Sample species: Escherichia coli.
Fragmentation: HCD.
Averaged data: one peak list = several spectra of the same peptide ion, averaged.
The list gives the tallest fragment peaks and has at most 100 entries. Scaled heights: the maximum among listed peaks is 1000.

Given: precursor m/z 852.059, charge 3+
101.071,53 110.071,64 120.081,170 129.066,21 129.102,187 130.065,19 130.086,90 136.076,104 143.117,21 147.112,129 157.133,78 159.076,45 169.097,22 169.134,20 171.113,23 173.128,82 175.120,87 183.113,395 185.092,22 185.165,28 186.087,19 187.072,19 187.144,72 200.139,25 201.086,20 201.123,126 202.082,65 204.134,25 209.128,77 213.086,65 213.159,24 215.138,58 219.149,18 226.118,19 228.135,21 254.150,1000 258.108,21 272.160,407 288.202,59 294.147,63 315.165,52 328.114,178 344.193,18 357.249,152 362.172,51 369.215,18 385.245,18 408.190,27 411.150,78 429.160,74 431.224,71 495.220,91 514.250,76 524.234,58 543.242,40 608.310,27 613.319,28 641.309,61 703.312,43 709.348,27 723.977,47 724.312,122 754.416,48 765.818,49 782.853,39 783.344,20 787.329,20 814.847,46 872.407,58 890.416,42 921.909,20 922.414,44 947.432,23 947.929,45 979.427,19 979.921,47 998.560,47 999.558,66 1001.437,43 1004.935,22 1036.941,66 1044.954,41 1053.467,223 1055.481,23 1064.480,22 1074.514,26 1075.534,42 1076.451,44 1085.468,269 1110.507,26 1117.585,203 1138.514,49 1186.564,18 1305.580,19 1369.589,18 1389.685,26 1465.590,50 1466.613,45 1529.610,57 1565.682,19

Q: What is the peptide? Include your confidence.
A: LSALPDDTLVC(+57.02)C(+57.02)AHEYTLSNM(+15.99)K, probability 0.99

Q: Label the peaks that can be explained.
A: 110.071 -> imm(H), 129.102 -> y_1-H2O, 130.086 -> y_1-NH3, 136.076 -> imm(Y), 147.112 -> y_1, 159.076 -> internal SA, 173.128 -> a_2, 183.113 -> b_2-H2O, 185.092 -> internal PD-CO, 185.165 -> internal LV-CO, 187.144 -> internal TL-CO, 201.123 -> b_2, 202.082 -> internal SN, 213.086 -> internal PD, 213.159 -> internal LV, 215.138 -> internal TL, 254.150 -> b_3-H2O, 272.160 -> b_3, 294.147 -> y_2, 315.165 -> internal LSN, 328.114 -> internal PDD, 344.193 -> y_3-CH4SO, 357.249 -> a_4, 369.215 -> internal SALP, 385.245 -> b_4, 408.190 -> y_3, 429.160 -> internal PDDT, 431.224 -> y_4-CH4SO, 495.220 -> y_4, 608.310 -> y_5, 641.309 -> internal PDDTLV, 709.348 -> y_6, 782.853 -> y_13-CH4SO^2, 783.344 -> y_13-CH4SO^2 isotope, 814.847 -> y_13^2, 872.407 -> y_7, 921.909 -> y_15^2, 947.432 -> y_16-CH4SO^2, 947.929 -> y_16-CH4SO^2 isotope, 979.427 -> y_16^2, 1001.437 -> y_8, 1004.935 -> y_17-CH4SO^2, 1036.941 -> y_17^2, 1053.467 -> y_18-CH4SO^2, 1074.514 -> y_9-CH4SO, 1076.451 -> y_18-H2O^2, 1085.468 -> y_18^2, 1138.514 -> y_9, 1305.580 -> y_11-CH4SO, 1369.589 -> y_11, 1529.610 -> y_12

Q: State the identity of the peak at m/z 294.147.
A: m/z 294.147, ion y_2, the last 2 residues (MK), charge 1+.

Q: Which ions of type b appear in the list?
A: b2, b3 and b4.

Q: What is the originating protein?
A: Hydroxyacylglutathione hydrolase GloB (gloB, P0AC84), residues 152 to 173.